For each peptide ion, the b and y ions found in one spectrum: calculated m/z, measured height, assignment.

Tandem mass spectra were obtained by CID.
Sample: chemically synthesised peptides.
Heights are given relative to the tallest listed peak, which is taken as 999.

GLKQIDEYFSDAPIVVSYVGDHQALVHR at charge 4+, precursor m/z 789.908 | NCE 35
312.1779 10 y(2)+
430.7461 10 y(7)++
474.2453 10 b(8)++
516.7703 30 y(9)++
540.3504 30 b(5)+
547.7795 50 b(9)++
566.3045 30 y(10)++
591.2955 50 b(10)++
595.3674 10 y(5)+
597.3284 280 y(16)+++
621.0075 40 y(17)+++
647.8362 70 y(11)++
648.8090 60 b(11)++
655.3774 40 b(6)+
659.3498 20 y(18)+++
684.3275 150 b(12)++
688.3605 30 y(19)+++
691.3522 110 y(12)++
723.4260 30 y(6)+
732.8539 50 b(13)++
737.3833 100 y(20)+++
740.8864 160 y(13)++
834.7519 20 y(22)+++
838.9302 40 b(15)++
846.9626 70 y(15)++
854.7552 10 b(23)+++
860.4849 30 y(7)+
873.0942 30 y(23)+++
878.4343 10 b(24)+++
888.4644 50 b(16)++
895.4890 999 y(16)++
910.7889 30 y(24)+++
916.1290 10 b(25)+++
931.0076 150 y(17)++
931.9803 80 b(17)++
947.4833 90 b(8)+
949.1517 30 b(26)+++
953.4751 10 y(25)+++
975.5119 20 y(8)+
988.5211 220 y(18)++
994.8381 30 b(27)+++
996.1735 30 y(26)+++
1013.5120 20 b(18)++
1032.5333 460 y(9)+
1033.8682 30 y(27)+++
1094.5516 30 b(9)+
1105.5713 120 y(20)++
1367.6478 60 b(12)+

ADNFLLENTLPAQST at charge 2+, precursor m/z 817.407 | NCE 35
335.1561 20 y(3)+
406.1932 10 y(4)+
448.1827 30 b(4)+
503.2460 999 y(5)+
561.2667 70 b(5)+
616.3301 170 y(6)+
674.3508 180 b(6)+
717.3777 60 y(7)+
803.3934 150 b(7)+
831.4207 140 y(8)+
917.4363 90 b(8)+
960.4633 200 y(9)+
1018.4840 100 b(9)+
1073.5474 140 y(10)+
1131.5681 879 b(10)+
1186.6313 50 y(11)+
1299.6580 140 b(12)+
1427.7166 40 b(13)+

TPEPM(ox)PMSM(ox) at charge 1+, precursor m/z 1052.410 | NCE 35
328.1503 10 b(3)+
384.1258 20 y(3)+
481.1785 529 y(4)+
572.2385 300 b(5)+
628.2139 40 y(5)+
725.2667 999 y(6)+
800.3317 170 b(7)+
854.3093 80 y(7)+
887.3638 260 b(8)+
951.3621 60 y(8)+

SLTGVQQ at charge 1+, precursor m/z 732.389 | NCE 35
275.1350 579 y(2)+
302.1711 10 b(3)+
359.1925 40 b(4)+
374.2034 50 y(3)+
431.2249 190 y(4)+
458.2609 370 b(5)+
532.2725 999 y(5)+
586.3195 909 b(6)+

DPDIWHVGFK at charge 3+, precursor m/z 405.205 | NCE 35
147.1128 27 y(1)+
213.0870 162 b(2)+
294.1812 108 y(2)+
328.1139 148 b(3)+
351.2027 121 y(3)+
382.6718 175 b(6)++
387.2083 891 y(6)++
432.2060 27 b(7)++
441.1980 81 b(4)+
443.7503 189 y(7)++
450.2711 121 y(4)+
501.2638 999 y(8)++
534.2509 27 b(9)++
549.7902 283 y(9)++
587.3300 54 y(5)+
773.4093 81 y(6)+

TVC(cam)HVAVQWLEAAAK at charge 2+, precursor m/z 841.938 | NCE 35
289.1870 20 y(3)+
360.2242 50 y(4)+
361.1540 20 b(3)+
489.2667 50 y(5)+
498.2129 110 b(4)+
597.2814 310 b(5)+
602.3508 50 y(6)+
662.3293 170 b(11)++
668.3185 150 b(6)+
697.8479 40 b(12)++
733.3665 110 b(13)++
741.8798 549 y(13)++
767.3868 160 b(7)+
768.8850 30 b(14)++
788.4301 150 y(7)+
791.4139 20 y(14)++
895.4454 90 b(8)+
916.4887 260 y(8)+
1015.5571 270 y(9)+
1081.5248 70 b(9)+
1086.5942 999 y(10)+
1185.6626 330 y(11)+
1194.6088 80 b(10)+
1322.7216 130 y(12)+
1323.6514 100 b(11)+
1394.6885 50 b(12)+
1465.7256 70 b(13)+
1482.7522 40 y(13)+
1536.7628 50 b(14)+

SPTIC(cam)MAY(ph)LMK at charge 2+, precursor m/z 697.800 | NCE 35
278.1533 70 y(2)+
286.1397 60 b(3)+
353.1557 70 y(5)++
391.2374 110 y(3)+
399.2238 150 b(4)+
418.6759 30 y(6)++
498.6913 180 y(7)++
555.2333 100 y(8)++
559.2545 250 b(5)+
605.7571 320 y(9)++
634.2670 370 y(4)+
654.2835 490 y(10)++
690.2949 100 b(6)+
705.3041 200 y(5)+
761.3320 80 b(7)+
836.3446 569 y(6)+
996.3752 999 y(7)+
1004.3617 130 b(8)+
1109.4594 380 y(8)+
1117.4458 150 b(9)+
1210.5070 180 y(9)+
1248.4862 220 b(10)+